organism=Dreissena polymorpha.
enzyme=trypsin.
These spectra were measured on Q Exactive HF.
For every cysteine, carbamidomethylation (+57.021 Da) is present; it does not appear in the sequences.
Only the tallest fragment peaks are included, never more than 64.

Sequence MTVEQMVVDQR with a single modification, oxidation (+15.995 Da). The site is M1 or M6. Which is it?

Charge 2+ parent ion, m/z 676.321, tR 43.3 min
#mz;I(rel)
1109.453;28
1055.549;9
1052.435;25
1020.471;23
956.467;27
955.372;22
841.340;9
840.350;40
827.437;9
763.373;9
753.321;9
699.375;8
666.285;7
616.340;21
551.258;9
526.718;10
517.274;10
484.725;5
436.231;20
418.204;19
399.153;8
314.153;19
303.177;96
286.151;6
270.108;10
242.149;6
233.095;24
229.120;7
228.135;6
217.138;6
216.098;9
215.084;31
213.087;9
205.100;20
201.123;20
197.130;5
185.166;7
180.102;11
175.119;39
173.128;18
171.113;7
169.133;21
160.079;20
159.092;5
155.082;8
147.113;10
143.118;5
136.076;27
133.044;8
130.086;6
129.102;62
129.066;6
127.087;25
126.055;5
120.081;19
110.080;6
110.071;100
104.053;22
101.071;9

Ion(s) b2 at 233.095, y6 at 763.373 and y8 at 1020.471: match for M6, no match for M1. The site turns out to be M6: MTVEQM(+15.99)VVDQR.

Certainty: confident, 99%
Peaks accounted for:
  101.071 immonium Q
  104.053 immonium M
  175.119 y1
  205.100 a2
  215.084 b2-H2O
  233.095 b2
  286.151 y2-NH3
  303.177 y2
  314.153 b3-H2O
  418.204 y3
  517.274 y4
  616.340 y5
  699.375 y6-CH4SO
  763.373 y6
  827.437 y7-CH4SO
  1020.471 y8
  1055.549 y9-CH4SO